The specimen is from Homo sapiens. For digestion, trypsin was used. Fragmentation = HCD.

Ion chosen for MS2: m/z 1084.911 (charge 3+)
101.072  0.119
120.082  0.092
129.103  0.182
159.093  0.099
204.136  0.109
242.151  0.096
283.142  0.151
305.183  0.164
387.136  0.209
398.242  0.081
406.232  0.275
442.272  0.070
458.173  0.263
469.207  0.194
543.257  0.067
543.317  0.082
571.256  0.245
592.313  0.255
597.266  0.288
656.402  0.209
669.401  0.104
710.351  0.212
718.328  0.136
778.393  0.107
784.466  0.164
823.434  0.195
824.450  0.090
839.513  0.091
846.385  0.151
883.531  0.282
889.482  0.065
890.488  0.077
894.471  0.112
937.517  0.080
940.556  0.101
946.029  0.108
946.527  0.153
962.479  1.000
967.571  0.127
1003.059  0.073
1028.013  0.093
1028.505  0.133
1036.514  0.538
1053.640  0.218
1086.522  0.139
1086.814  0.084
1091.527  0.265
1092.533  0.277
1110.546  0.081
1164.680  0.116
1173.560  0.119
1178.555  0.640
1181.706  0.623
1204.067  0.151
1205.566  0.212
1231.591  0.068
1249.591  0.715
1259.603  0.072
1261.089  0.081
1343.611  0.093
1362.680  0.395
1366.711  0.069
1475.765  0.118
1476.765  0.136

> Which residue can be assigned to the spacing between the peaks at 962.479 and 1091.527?
It works out to 129.048, which fits glutamate (E) (residue mass 129.043).

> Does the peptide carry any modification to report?
Nope.

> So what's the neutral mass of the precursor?
The expression (m/z − 1.00728) × 3 evaluates to 3251.711 Da.

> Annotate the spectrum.
204.136 y2 | 305.183 y3 | 406.232 y4 | 592.313 y5 | 778.393 y6 | 962.479 y8 | 1091.527 y9 | 1178.555 y10 | 1249.591 y11 | 1362.680 y12 | 1475.765 y13 | 1036.514 y19++ | 543.317 b5 | 656.402 b6 | 784.466 b7 | 883.531 b8 | 442.272 b8++ | 940.556 b9 | 1053.640 b10 | 1181.706 b11 | 889.482 b17++ | 946.029 b18++ | 129.103 y1-H2O | 1231.591 y11-H2O | 1164.680 b11-NH3 | 937.517 b18-NH3++ | 242.151 internal IQ | 283.142 internal QPG | 398.242 internal IQVG | 469.207 internal PGQGE | 597.266 internal PGQGEQ | 101.072 imm. Q | 159.093 imm. W | 946.527 b18++ M+1 | 1092.533 y9 M+1 | 1476.765 y13 M+1

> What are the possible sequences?
TLKAEIQVGLQPGQGEQLLASEPSWWTTGK - 99%

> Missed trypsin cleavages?
Cleavage was missed after K3, for a total of 1.